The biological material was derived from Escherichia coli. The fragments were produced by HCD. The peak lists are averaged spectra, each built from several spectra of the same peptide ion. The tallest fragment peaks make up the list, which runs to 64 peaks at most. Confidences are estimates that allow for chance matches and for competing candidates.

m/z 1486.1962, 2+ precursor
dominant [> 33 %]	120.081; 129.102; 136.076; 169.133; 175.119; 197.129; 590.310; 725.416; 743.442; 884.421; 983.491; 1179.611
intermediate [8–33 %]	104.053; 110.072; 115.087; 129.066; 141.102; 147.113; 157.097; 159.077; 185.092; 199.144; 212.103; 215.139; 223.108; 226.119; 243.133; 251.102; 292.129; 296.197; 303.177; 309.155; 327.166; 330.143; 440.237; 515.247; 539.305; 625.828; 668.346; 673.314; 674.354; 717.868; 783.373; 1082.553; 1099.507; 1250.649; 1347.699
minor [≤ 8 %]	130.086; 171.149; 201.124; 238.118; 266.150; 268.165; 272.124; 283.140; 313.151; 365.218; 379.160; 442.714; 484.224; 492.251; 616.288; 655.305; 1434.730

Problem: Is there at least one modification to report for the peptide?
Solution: Yes, specifically oxidation on M13.

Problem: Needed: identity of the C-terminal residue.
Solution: It is arginine (R).

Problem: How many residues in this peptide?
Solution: 29 amino acid residues.

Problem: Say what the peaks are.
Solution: 175.119 [y1 +R], 303.177 [y2 +Q], 440.237 [y3 +H], 539.305 [y4 +V], 668.346 [y5 +E], 783.373 [y6 +D], 983.491 [y8 +VT], 1082.553 [y9 +V], 1179.611 [y10 +P], 1250.649 [y11 +A], 1347.699 [y12 +P], 1434.730 [y13 +S], 157.097 [b2 +VG], 272.124 [b3 +D], 515.247 [b5 +KD], 616.288 [b6 +T], 673.314 [b7 +G], 884.421 [b9 +PN], 1099.507 [b12 +TGG], 655.305 [b7-18], 129.102 [a2], 129.066 [internal GA], 159.077 [internal TG], 169.133 [internal PV-28], 171.149 [internal VV-28], 185.092 [internal SP], 197.129 [internal PV], 199.144 [internal VV], 201.124 [internal VT], 212.103 [internal PN], 223.108 [internal YS-28], 251.102 [internal YS], 266.150 [internal PAP], 268.165 [internal APV], 292.129 [internal GAY], 296.197 [internal PVV], 313.151 [internal PNT], 330.143 [internal NTGG], 365.218 [internal PAPV], 379.160 [internal GAYS], 104.053 [immonium M], 110.072 [immonium H], 136.076 [immonium Y]

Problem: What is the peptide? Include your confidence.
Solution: VGDKDTGPNTGGM[+15.9949]GAYSPAPVVTDEVHQR
Estimated probability: 0.99

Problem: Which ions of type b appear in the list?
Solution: b2, b3, b5, b6, b7, b9 and b12.

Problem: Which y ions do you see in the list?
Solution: y1, y2, y3, y4, y5, y6, y8, y9, y10, y11, y12 and y13.